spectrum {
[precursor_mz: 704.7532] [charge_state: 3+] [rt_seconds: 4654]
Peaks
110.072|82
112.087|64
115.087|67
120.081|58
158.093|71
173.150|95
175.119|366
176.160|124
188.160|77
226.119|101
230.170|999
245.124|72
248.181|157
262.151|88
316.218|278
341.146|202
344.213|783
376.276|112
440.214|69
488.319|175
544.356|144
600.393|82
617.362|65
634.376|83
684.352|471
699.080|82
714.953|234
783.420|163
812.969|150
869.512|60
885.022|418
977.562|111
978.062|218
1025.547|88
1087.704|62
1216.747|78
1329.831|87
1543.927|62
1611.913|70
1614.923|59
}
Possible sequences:
1) [TMT6plex]-NPQDVLEIK[TMT6plex]ELISR, 99%
PTMs: a TMT 6/10/11-plex tag on the N-terminus and a TMT 6/10/11-plex tag on K9 | Formula: C88[13C]8H164N22[15N]2O28 | Monoisotopic mass: 2111.2356 Da | Source protein: Pyruvate kinase (Synpcc7942_0098, Q31S39) | Position in protein: 202-215 | Species: Synechococcus elongatus | Neutral mass: 2111.238 Da
Peak annotations:
175.12	y1
262.15	y2
488.32	y4
617.36	y5
1087.70	y7
544.36	y7^2
1216.75	y8
1329.83	y9
714.95	y10^2
1543.93	y11
885.02	y13^2
344.21	b1
684.35	b4
783.42	b5
1025.55	b7
812.97	b10^2
869.51	b11^2
158.09	y1-17
245.12	y2-17
316.22	a1
699.08	p-17^3
226.12	int. PQ
341.15	int. PQD
440.21	int. PQDV
600.39	int. EIK[TMT6plex]
112.09	R-17 immonium
230.17	tag ion

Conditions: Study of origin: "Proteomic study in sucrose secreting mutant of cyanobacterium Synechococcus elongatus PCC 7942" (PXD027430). This one is from Synechococcus elongatus PCC 7942 = FACHB-805. The proteins underwent trypsin digestion. Measured on Q Exactive HF.